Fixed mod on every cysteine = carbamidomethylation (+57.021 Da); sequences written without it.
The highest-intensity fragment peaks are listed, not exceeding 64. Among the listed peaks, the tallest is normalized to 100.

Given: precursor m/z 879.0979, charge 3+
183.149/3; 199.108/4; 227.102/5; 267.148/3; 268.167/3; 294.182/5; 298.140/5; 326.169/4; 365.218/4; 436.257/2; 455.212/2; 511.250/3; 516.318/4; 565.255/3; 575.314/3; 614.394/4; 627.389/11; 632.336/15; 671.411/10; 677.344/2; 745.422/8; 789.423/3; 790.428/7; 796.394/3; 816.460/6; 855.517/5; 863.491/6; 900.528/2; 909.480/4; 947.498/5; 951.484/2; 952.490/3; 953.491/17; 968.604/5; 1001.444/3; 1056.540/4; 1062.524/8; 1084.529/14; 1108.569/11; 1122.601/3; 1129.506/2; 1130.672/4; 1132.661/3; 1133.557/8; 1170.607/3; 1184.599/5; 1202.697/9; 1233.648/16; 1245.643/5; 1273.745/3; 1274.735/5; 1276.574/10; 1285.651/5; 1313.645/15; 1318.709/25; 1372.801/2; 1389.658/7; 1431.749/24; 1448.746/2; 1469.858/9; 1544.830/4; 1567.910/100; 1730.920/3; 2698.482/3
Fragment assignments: y5 (575.314) | y6 (632.336) | y7 (745.422) | y8 (816.460) | y9 (947.498) | y10 (1062.524) | y11 (1133.557) | b8 (1001.444) | b9 (1129.506) | b9^2 (565.255) | b10 (1276.574) | b11 (1389.658)
Top hit: YICEHQAVQFLLADMAIGVETAR - 90%
Mods: only the fixed ones; Molecular formula: C116H183N31O35S2; Error: -8.2 ppm; From protein: Medium-chain specific acyl-CoA dehydrogenase, mitochondrial (NEMVEDRAFT_v1g125111, A7SNP7); Protein positions: 279-301; Species: Nematostella vectensis; Residues the ladder does not order: Y1-V8, V19-R23

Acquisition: Species of origin: Nematostella vectensis. Protein digestion was performed with trypsin. MS/MS acquired on Q Exactive. Fragment m/z values are singly charged equivalents where a charge could be assigned, and as recorded otherwise.